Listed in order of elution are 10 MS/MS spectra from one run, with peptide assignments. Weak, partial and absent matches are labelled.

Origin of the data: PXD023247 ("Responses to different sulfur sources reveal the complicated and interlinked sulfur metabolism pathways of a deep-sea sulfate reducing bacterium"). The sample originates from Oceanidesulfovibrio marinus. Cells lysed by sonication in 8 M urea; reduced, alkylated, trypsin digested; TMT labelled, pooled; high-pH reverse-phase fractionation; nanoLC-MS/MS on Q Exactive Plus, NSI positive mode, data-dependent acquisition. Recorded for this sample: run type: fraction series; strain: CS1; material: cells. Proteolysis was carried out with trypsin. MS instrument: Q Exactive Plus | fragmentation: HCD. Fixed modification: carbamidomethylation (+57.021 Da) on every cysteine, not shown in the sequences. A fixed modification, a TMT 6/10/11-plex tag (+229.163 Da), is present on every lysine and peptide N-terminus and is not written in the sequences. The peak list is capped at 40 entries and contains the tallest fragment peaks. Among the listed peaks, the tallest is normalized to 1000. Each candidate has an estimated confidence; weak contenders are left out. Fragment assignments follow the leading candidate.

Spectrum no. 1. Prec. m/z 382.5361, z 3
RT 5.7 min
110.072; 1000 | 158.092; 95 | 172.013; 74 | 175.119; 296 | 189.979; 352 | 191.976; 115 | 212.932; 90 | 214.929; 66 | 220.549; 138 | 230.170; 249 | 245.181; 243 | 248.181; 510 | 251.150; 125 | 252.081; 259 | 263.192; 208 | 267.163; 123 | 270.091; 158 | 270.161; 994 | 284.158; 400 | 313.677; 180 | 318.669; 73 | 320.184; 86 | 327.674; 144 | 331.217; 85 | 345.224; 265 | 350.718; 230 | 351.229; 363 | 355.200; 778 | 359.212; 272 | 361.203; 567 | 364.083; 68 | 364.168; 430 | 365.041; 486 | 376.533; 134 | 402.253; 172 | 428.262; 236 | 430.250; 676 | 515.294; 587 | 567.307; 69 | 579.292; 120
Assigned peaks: 175.119: y1, 345.224: y3, 579.292: y5, 359.212: b1, 430.250: b2, 567.307: b3, 284.158: b3++, 327.674: b4++, 158.092: y1-NH3, 428.262: y4-CH4SO, 515.294: y5-CH4SO, 318.669: b4-H2O++, 331.217: a1, 402.253: a2, 361.203: parent-CH4SO+++, 376.533: parent-H2O+++, 110.072: immonium H, 230.170: cleaved tag
Rank 1: EAHSM[Oxidation]GIR
Estimated confidence: 99%
Formula: C44[13C]4H81N14[15N]O15S
Precursor mass error: +0.3 ppm

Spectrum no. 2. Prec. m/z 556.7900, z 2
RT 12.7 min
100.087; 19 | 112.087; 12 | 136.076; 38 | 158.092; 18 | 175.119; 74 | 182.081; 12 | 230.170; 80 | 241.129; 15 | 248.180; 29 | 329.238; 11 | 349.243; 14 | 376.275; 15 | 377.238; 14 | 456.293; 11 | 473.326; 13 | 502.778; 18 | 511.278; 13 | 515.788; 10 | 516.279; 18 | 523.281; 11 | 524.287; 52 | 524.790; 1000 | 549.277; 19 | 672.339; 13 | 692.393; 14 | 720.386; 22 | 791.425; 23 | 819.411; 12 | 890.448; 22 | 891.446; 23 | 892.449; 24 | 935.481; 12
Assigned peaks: 175.119: y1, 377.238: b1, 720.386: b4, 791.425: b5, 158.092: y1-NH3, 672.339: y6-CH4SO, 349.243: a1, 692.393: a4, 524.790: parent-CH4SO++, 112.087: immonium R-NH3, 230.170: cleaved tag
Rank 1: FTQNAM[Oxidation]R
Estimated confidence: 90%
Formula: C44[13C]4H78N13[15N]O14S
Precursor mass error: +0.7 ppm

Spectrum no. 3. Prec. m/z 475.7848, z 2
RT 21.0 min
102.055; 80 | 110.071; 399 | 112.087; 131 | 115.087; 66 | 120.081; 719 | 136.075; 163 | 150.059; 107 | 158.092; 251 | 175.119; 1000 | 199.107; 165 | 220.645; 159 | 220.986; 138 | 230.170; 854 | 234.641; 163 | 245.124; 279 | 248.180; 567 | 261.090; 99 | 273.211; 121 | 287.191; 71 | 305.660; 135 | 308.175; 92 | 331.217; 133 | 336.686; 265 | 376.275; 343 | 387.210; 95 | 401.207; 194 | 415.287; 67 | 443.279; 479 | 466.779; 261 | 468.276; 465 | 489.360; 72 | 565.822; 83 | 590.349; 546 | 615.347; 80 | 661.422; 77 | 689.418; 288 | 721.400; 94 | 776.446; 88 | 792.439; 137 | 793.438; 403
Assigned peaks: 175.119: y1, 287.191: b1, 443.279: b3, 590.349: b4, 689.418: b5, 776.446: b6, 158.092: y1-NH3, 245.124: y2-NH3, 415.287: a3, 661.422: a5, 466.779: parent-H2O++, 112.087: immonium R-NH3, 120.081: immonium F, 230.170: cleaved tag
Rank 1: GGVFVSR
Estimated confidence: 98%
Formula: C40[13C]4H72N11[15N]O11
Precursor mass error: +0.3 ppm

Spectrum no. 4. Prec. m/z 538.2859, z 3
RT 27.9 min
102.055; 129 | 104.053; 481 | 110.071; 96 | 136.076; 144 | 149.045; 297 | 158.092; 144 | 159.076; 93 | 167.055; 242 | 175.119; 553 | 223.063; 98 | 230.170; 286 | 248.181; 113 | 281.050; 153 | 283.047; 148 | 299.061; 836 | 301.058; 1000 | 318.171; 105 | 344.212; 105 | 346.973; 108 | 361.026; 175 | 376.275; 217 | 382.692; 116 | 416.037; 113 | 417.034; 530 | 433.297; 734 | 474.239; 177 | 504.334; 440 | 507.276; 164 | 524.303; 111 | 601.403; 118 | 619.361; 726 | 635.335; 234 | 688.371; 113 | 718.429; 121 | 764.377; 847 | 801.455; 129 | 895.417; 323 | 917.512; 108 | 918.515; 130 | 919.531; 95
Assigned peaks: 376.275: y1, 433.297: y2, 504.334: y3, 619.361: y4, 718.429: y5, 344.212: b1, 507.276: b2, 635.335: b3, 764.377: b4, 895.417: b5, 102.055: immonium E, 104.053: immonium M, 136.076: immonium Y, 230.170: cleaved tag
Rank 1: NYQEMVDAGK
Estimated confidence: 99%
Formula: C64[13C]8H115N15[15N]2O22S
Precursor mass error: +1.6 ppm

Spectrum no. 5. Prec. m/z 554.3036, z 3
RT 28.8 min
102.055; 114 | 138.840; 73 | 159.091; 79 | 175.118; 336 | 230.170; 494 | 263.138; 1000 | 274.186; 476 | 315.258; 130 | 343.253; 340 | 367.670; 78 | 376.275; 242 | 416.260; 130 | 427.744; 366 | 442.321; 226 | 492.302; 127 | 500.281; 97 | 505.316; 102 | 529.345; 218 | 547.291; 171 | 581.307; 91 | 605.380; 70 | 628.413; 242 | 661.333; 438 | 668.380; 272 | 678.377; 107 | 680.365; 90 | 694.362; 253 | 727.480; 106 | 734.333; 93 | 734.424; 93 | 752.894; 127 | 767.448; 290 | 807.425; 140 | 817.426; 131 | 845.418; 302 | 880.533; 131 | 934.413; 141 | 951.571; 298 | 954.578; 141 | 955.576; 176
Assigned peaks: 175.118: y1, 416.260: y3, 529.345: y4, 628.413: y5, 727.480: y6, 734.333: b4, 934.413: b6, 102.055: immonium E, 230.170: cleaved tag
Rank 1: M[Oxidation]NQDAEVVLIQR
Estimated confidence: 90%
Formula: C67[13C]4H122N19[15N]O23S
Precursor mass error: +4.4 ppm

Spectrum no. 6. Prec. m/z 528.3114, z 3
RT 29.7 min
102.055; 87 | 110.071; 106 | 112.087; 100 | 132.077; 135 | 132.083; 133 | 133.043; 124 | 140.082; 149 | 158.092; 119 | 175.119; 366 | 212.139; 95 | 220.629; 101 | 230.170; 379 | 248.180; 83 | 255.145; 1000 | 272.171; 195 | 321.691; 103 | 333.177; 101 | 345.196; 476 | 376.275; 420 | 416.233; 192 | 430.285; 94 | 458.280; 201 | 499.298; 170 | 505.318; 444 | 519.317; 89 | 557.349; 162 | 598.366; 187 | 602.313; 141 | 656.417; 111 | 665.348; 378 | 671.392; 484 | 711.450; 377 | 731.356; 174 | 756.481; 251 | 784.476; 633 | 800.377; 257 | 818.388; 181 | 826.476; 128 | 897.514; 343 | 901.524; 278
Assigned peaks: 376.275: y1, 505.318: y2, 321.691: y3++, 656.417: b4, 102.055: immonium E, 110.071: immonium H, 230.170: cleaved tag
Rank 1: LIAEVEGHEK
Estimated confidence: 90%
Formula: C65[13C]8H121N15[15N]2O21
Precursor mass error: -0.5 ppm

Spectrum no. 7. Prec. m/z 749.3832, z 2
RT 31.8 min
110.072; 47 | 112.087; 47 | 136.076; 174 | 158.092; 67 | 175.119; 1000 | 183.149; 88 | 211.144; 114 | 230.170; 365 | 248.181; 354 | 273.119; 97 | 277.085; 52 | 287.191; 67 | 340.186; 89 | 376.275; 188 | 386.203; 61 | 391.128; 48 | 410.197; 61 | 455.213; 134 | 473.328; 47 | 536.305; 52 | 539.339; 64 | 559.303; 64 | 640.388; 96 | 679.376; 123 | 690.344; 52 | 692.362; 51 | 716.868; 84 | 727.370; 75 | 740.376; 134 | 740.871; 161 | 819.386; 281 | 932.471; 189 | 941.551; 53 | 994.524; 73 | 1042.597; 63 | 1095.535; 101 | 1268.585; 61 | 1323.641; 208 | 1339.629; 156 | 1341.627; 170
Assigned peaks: 175.119: y1, 679.376: y5, 287.191: b1, 559.303: b4, 690.344: b5, 819.386: b6, 932.471: b7, 1095.535: b8, 1323.641: b10, 158.092: y1-NH3, 273.119: y2-NH3, 386.203: y3-NH3, 740.376: parent-H2O++, 740.871: parent-NH3++, 112.087: immonium R-NH3, 136.076: immonium Y, 230.170: cleaved tag
Rank 1: GTGNMEIYLDR
Estimated confidence: 99%
Formula: C61[13C]4H105N16[15N]O21S
Precursor mass error: +1.5 ppm

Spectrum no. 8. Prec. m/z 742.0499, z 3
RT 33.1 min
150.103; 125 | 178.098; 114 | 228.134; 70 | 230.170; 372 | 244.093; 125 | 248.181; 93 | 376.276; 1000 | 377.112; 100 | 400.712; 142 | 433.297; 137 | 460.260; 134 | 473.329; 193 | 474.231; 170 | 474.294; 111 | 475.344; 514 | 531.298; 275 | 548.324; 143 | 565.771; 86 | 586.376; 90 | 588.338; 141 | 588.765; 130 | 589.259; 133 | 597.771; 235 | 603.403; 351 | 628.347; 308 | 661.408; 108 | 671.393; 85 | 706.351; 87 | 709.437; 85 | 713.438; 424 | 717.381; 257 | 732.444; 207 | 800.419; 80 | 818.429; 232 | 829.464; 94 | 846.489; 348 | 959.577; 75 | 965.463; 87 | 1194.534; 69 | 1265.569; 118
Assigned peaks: 376.276: y1, 475.344: y2, 603.403: y3, 732.444: y4, 846.489: y5, 959.577: y6, 474.294: b2, 588.338: b3, 717.381: b4, 818.429: b5, 965.463: b6, 1194.534: b8, 1265.569: b9, 586.376: y3-NH3, 829.464: y5-NH3, 800.419: b5-H2O, 228.134: LN internal, 244.093: NE internal, 377.112: M[Oxidation]ND internal, 230.170: cleaved tag
Rank 1: MLNETM[Oxidation]NDALNEQVK
Estimated confidence: 99%
Formula: C87[13C]8H160N22[15N]2O32S2
Precursor mass error: -0.1 ppm

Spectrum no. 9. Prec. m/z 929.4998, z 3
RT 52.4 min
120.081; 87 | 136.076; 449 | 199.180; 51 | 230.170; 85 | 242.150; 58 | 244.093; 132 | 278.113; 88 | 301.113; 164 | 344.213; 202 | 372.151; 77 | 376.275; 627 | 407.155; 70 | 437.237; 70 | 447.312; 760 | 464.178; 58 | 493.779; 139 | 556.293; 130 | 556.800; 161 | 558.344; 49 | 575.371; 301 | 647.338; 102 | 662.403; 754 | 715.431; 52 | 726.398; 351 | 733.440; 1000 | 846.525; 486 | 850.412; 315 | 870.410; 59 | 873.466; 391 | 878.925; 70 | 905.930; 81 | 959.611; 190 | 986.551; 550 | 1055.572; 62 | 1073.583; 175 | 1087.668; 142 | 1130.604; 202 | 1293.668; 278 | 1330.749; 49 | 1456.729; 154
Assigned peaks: 376.275: y1, 447.312: y2, 575.371: y3, 662.403: y4, 733.440: y5, 846.525: y6, 959.611: y7, 1087.668: y9, 1330.749: y11, 344.213: b1, 556.293: b3, 726.398: b5, 873.466: b6, 986.551: b7, 1073.583: b8, 1130.604: b9, 1293.668: b10, 1456.729: b11, 558.344: y3-NH3, 715.431: y5-H2O, 1055.572: b8-H2O, 242.150: GAL internal, 244.093: NE internal, 278.113: YN internal, 301.113: NEG internal, 372.151: NEGA internal, 407.155: YNE internal, 464.178: YNEG internal, 120.081: immonium F, 136.076: immonium Y, 230.170: cleaved tag
Rank 1: NPDGLFISGYYNEGALIASQAK
Estimated confidence: 99%
Formula: C121[13C]8H198N28[15N]2O38
Precursor mass error: +3.0 ppm

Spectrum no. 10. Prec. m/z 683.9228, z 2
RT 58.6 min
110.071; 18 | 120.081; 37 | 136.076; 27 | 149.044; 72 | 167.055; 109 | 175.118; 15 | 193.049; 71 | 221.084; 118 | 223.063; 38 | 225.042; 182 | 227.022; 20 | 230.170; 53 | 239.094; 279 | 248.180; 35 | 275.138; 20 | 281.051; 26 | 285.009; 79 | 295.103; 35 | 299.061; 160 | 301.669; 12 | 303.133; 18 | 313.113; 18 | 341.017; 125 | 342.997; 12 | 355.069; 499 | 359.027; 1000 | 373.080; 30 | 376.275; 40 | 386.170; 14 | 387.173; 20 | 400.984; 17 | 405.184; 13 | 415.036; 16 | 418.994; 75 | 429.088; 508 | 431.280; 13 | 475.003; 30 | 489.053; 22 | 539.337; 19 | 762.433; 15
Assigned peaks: 376.275: y1, 136.076: immonium Y, 230.170: cleaved tag
Rank 1: AEVYVLSK
Estimated confidence: 60%
Lower-ranked matches: something else - 40%